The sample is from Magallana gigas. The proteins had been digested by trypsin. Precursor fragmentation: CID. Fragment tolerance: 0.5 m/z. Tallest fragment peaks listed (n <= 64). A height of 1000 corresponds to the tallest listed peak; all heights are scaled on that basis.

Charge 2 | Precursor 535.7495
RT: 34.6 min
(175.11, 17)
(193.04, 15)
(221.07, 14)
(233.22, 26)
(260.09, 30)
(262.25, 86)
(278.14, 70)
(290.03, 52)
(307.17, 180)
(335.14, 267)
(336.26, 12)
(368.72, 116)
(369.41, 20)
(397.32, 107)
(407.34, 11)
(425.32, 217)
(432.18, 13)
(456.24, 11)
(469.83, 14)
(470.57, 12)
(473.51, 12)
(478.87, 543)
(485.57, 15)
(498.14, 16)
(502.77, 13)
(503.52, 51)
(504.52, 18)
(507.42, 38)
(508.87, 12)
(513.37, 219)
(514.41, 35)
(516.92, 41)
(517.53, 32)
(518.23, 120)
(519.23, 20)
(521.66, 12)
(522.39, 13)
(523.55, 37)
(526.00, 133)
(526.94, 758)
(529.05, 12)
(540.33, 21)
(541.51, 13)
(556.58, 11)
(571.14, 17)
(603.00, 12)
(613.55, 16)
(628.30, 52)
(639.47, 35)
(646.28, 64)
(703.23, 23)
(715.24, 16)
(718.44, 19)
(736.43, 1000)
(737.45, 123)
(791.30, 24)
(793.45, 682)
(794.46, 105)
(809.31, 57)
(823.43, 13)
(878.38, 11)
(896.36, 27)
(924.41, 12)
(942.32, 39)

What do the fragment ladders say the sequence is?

The precursor ion (m/z 535.7495, charge 2+) has a neutral mass of 1069.484 Da.

y ions: C-terminus first, starting mass water plus a proton (19.018):
y2 262.25: +243.23 = perhaps D + K/Q, or E + N, or G + W, or R + S (order unknown)
y3 425.32: +163.07 = Y
y4 540.33: +115.01 = D
y5 639.47: +99.14 = V
y6 736.43: +96.96 = P
y7 793.45: +57.02 = G
What is left from the last y ion to MH+: 277.04 = perhaps N + Y (order unknown)

From the N-terminus, the b series, with one proton (1.007) as its origin:
b? 278.14: +277.13 = perhaps N + Y (order unknown)
b? 335.14: +57.00 = G
b? 646.28: +311.14 = an open gap
b? 809.31: +163.03 = Y
b? 896.36: +87.05 = S
How far from the last b ion to MH+ minus water? 156.12 = R

The steps fix [277.13 Da]GPVDYSR, where a mass stands for residues that they leave open.

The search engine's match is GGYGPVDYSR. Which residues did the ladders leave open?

The gap of 277.13 is GGY, calculated 277.106.
Calculated mass 1069.483 Da; observed 1069.484 Da.

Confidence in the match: secure
Fragment annotation: 260.09 -> b3-H2O | 262.25 -> y2 | 278.14 -> b3 | 307.17 -> a4 | 335.14 -> b4 | 368.72 -> y6++ | 397.32 -> y7++ | 425.32 -> y3 | 478.87 -> y8++ | 507.42 -> y9++ | 513.37 -> b6-H2O | 514.41 -> b6-H2O iso1 | 526.94 -> precursor-H2O++ | 540.33 -> y4 | 628.30 -> b7-H2O | 639.47 -> y5 | 646.28 -> b7 | 736.43 -> y6 | 737.45 -> y6 iso1 | 791.30 -> b8-H2O | 793.45 -> y7 | 794.46 -> y7 iso1 | 809.31 -> b8 | 896.36 -> b9